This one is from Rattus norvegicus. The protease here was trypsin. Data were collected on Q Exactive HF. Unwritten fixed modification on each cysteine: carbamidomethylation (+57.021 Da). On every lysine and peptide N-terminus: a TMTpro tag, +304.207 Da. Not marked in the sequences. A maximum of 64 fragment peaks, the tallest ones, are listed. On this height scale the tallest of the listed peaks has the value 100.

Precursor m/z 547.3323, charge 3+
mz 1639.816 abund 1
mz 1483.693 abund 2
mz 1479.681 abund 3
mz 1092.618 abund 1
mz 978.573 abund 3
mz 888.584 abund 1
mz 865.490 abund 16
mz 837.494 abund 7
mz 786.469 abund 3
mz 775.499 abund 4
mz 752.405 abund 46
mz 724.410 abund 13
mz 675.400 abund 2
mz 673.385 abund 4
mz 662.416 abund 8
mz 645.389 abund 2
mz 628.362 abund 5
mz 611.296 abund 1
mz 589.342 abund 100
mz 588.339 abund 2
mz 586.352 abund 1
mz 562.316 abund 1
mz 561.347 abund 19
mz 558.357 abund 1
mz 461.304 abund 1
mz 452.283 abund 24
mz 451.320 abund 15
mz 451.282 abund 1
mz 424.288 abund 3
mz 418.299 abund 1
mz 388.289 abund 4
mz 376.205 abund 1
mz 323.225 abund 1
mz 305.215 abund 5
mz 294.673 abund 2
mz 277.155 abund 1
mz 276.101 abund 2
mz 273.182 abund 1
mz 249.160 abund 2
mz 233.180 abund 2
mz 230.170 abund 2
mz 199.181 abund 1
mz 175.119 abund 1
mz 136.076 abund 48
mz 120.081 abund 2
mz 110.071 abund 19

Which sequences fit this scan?
FHYLLNPK, probability 99%

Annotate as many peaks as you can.
imm(H) 110.071, imm(F) 120.081, imm(Y) 136.076, YL-CO internal 249.160, YL internal 277.155, whole tag 305.215, a1 424.288, y1 451.320, b1 452.283, a2 561.347, b2 589.342, y3-NH3 645.389, y3 662.416, a3 724.410, b3 752.405, y4 775.499, a4 837.494, b4 865.490, y5 888.584, b5 978.573, b6 1092.618

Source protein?
Diacylglycerol kinase gamma (Dgkg, P49620), residues 452 to 459.

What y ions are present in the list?
y1, y3, y4 and y5.

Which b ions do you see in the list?
b1, b2, b3, b4, b5 and b6.